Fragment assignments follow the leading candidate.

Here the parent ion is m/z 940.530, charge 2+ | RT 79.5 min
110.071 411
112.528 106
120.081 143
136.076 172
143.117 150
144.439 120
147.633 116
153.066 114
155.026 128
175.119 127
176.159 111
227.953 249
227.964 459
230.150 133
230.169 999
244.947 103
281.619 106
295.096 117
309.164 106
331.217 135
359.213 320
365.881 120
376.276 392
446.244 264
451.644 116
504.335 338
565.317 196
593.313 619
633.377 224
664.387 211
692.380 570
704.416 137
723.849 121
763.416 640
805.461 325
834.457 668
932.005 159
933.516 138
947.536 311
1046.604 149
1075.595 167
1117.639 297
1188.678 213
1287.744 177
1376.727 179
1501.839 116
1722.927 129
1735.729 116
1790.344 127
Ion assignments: y1 (376.276) | y2 (504.335) | y3 (633.377) | y4 (704.416) | y5 (805.461) | y6 (933.516) | y7 (1046.604) | y8 (1117.639) | y9 (1188.678) | y10 (1287.744) | b1 (359.213) | b2 (446.244) | b3 (593.313) | b4 (692.380) | b5 (763.416) | b6 (834.457) | b7 (947.536) | b8 (1075.595) | b11 (1376.727) | a1 (331.217) | a3 (565.317) | a4 (664.387) | imm F (120.081) | tag ion (230.169)
Assignment: [+229.1629]-ESFVAALQTAEQK[+229.1629]
Chance of being right: 0.99
Modified residues: a TMT 6/10/11-plex tag on the N-terminus and a TMT 6/10/11-plex tag on K13 | Formula: C78[13C]8H140N18[15N]2O26 | Bonds covered: 12 of 12 | Protein: LD23875p (Dmel\CG10565, Q9VP77) | Position in protein: 388-400 | Order taken from the database: none

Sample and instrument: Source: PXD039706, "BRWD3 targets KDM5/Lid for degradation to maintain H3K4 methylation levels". This sample is of Drosophila melanogaster origin. Recorded for this sample: material: embryos; time: 18-24 h after egg laying; extract: anti-HA immunoprecipitation; mixed conditions: BRWD3-HA IP and Oregon-R control IP, 3 replicates each. The sample was digested using trypsin. Note that the data were acquired on Orbitrap Fusion with HCD fragmentation.